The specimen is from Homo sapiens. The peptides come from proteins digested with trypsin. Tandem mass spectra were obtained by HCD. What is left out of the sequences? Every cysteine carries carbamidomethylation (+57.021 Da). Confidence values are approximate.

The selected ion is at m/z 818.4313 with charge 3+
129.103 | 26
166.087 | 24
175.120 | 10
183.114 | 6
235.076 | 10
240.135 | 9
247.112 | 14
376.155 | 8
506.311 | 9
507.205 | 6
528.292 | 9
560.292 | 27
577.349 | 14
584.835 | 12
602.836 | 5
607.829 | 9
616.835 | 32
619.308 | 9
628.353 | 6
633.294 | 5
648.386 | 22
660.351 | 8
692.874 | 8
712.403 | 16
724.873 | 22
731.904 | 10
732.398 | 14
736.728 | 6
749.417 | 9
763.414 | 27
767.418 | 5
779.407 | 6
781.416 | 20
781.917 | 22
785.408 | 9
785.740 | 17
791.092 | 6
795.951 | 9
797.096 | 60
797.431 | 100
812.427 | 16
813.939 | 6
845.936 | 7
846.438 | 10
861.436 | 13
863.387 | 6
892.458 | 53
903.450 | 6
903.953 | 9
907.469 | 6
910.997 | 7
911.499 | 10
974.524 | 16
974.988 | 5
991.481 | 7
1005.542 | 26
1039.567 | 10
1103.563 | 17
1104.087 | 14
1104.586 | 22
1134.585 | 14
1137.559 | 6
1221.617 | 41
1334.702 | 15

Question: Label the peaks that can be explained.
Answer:
  175.120 y1 +R
  506.311 y4 +FLA
  577.349 y5 +A
  648.386 y6 +A
  763.414 y7 +D
  892.458 y8 +E
  1005.542 y9 +I
  1134.585 y10 +E
  1221.617 y11 +S
  1334.702 y12 +I
  731.904 y13^2+ +K
  795.951 y14^2+ +K
  910.997 y16^2+ +TE
  1039.567 y18^2+ +KE
  1104.087 y19^2+ +E
  785.408 y20^3+ +M[+15.9949]
  247.112 b2 +VM[+15.9949]
  376.155 b3 +E
  633.294 b5 +KE
  863.387 b7 +TE
  991.481 b8 +K
  560.292 b9^2+ +K
  616.835 b10^2+ +I
  660.351 b11^2+ +S
  724.873 b12^2+ +E
  781.416 b13^2+ +I
  845.936 b14^2+ +E
  903.450 b15^2+ +D
  183.114 b2-64
  607.829 b10-18^2+
  797.096 precursor-64^3+
  812.427 precursor-18^3+
  781.917 b13^2+ iso1
  785.740 y20^3+ iso1
  797.431 precursor-64^3+ iso1
  846.438 b14^2+ iso1
  903.953 b15^2+ iso1
  911.499 y16^2+ iso1
  1104.586 y19^2+ iso1

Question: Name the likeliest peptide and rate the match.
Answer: VM[+15.9949]EKETEKKISEIEDAAFLAR - confident